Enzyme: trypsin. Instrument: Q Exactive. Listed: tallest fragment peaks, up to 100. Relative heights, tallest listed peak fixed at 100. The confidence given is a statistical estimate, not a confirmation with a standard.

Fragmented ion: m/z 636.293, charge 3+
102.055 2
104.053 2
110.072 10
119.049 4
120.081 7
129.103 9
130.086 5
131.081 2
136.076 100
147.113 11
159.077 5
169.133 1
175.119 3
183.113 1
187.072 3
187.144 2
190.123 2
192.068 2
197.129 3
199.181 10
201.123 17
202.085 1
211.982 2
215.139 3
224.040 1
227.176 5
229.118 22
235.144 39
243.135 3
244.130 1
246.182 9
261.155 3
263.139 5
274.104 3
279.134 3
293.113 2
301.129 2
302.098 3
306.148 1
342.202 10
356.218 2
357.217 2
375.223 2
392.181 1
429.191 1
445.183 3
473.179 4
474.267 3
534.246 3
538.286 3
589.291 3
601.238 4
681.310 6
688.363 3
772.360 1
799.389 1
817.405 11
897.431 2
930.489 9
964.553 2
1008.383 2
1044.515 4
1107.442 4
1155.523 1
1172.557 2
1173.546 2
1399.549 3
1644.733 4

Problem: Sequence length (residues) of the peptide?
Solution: The peptide has 15 residues.

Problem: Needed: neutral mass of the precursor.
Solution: By the relation M = (m/z − 1.00728) × 3, M is 1905.857 Da.

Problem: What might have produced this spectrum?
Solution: YVGDYHQFMEVYEVK 0.99

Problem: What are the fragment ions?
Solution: [(102.055, "immonium E"), (104.053, "immonium M"), (110.072, "immonium H"), (120.081, "immonium F"), (129.103, "y1-18"), (130.086, "y1-17"), (136.076, "immonium Y"), (147.113, "y1"), (201.123, "EV-28 internal"), (229.118, "EV internal"), (235.144, "a2"), (246.182, "y2"), (263.139, "b2"), (293.113, "YE internal"), (301.129, "YH internal"), (357.217, "y3-18"), (375.223, "y3"), (392.181, "EVY internal"), (429.191, "YHQ internal"), (473.179, "GDYH internal"), (538.286, "y4"), (897.431, "y7"), (1044.515, "y8"), (1155.523, "y9-17"), (1172.557, "y9"), (1644.733, "y13")]

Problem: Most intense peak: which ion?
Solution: Ion immonium Y is the peak at m/z 136.076: the immonium ion of tyrosine.